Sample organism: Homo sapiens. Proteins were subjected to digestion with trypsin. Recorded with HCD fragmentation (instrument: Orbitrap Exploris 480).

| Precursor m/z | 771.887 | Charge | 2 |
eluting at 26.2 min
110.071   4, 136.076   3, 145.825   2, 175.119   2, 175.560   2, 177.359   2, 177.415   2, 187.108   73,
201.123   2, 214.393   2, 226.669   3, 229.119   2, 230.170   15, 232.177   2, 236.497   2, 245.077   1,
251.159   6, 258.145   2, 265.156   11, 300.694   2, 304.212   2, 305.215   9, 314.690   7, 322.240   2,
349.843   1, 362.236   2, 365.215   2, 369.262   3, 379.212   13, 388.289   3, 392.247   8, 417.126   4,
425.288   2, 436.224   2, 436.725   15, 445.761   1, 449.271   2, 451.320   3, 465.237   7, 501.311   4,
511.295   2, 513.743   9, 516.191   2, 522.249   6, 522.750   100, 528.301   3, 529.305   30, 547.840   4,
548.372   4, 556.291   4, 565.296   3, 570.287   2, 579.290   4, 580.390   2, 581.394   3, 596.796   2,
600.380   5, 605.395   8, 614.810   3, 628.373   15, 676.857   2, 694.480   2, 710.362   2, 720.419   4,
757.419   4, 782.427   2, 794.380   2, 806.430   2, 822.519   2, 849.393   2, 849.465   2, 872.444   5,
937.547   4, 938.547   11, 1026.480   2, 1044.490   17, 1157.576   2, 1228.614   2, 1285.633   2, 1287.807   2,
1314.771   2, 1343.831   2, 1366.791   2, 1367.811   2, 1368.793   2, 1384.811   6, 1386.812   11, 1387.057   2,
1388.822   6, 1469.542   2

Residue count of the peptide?
13 amino acid residues.

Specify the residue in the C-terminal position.
Alanine, written A.

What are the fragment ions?
110.071 -> Imm-H | 187.108 -> y2 | 201.123 -> VE-CO internal | 229.119 -> VE internal | 245.077 -> ED internal | 258.145 -> y3 | 305.215 -> whole tag | 392.247 -> b1 | 417.126 -> EDGD internal | 465.237 -> b6²⁺ | 501.311 -> a2 | 511.295 -> b2-H2O | 513.743 -> b7-H2O²⁺ | 522.750 -> b7²⁺ | 529.305 -> b2 | 570.287 -> b8-H2O²⁺ | 579.290 -> b8²⁺ | 600.380 -> a3 | 614.810 -> b9²⁺ | 628.373 -> b3 | 757.419 -> b4 | 872.444 -> b5 | 1026.480 -> b7-H2O | 1044.490 -> b7 | 1157.576 -> b8 | 1228.614 -> b9 | 1285.633 -> b10

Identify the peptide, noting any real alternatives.
(tmtpro)-SHVEDGDIAGAPA
Reliability: confident, 99%

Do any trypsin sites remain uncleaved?
No.

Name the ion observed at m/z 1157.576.
What appears at m/z 1157.576 is b8, namely the first 8 residues (SHVEDGDI), charge 1+.

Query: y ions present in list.
y2 and y3.

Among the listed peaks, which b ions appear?
b1, b2, b3, b4, b5, b6, b7, b8, b9 and b10.